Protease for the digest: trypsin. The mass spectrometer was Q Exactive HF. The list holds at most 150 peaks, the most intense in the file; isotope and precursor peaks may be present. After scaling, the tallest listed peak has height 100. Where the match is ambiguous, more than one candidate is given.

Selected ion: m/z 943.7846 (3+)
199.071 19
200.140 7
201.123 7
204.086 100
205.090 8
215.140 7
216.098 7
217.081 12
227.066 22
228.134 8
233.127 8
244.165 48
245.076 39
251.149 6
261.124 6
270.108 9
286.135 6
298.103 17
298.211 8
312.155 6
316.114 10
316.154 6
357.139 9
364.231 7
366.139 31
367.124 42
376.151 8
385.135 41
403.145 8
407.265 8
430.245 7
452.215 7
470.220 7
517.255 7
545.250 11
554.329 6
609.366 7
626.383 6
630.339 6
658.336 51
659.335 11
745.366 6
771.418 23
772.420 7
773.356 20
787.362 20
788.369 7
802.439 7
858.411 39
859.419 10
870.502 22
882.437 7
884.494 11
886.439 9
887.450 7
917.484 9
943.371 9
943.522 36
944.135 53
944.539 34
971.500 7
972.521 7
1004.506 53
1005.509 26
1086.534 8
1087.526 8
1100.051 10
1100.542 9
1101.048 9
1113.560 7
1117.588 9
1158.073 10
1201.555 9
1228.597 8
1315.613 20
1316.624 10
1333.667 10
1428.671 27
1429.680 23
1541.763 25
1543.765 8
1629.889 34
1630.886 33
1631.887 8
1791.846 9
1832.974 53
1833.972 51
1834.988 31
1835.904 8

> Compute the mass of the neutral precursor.
The m/z less the proton mass (1.00728), all multiplied by 3, is 2828.332 Da.

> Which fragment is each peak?
y2+ +PK 244.165 | y3+ +W 430.245 | y5+ +NN 658.336 | y6+ +E 787.362 | y7+ +A 858.411 | y8+ +L 971.500 | y9+ +D 1086.534 | y10+ +D 1201.555 | y11+ +N 1315.613 | y12+ +L 1428.671 | y13+ +I 1541.763 | y18++ 1100.051 | b2+ +ED 245.076 | b3+ +A 316.114 | b4+ +S 403.145 | b2-H2O+ 227.066 | b3-H2O+ 298.103 | b4-H2O+ 385.135 | a2+ 217.081 | int DPY 376.151 | int PYFH 545.250 | int PYFHLI 771.418 | y5+ isotope 659.335 | int PYFHLI isotope 772.420 | y6+ isotope 788.369 | y7+ isotope 859.419 | y11+ isotope 1316.624 | y12+ isotope 1429.680

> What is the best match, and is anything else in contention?
EDASIDPYFHLILNDDLAENNWPK (prob. 99%)

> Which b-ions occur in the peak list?
b2, b3 and b4.

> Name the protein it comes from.
Arginine kinase (DPMN_086966, A0A9D4KRX9), residues 17 to 40; it is shared, with other genes numbering 1.

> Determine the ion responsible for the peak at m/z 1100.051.
Assignment for m/z 1100.051: y18++, i.e. the last 18 residues (PYFHLILNDDLAENNWPK), charge 2+.

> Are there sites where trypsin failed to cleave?
Missed sites: 0.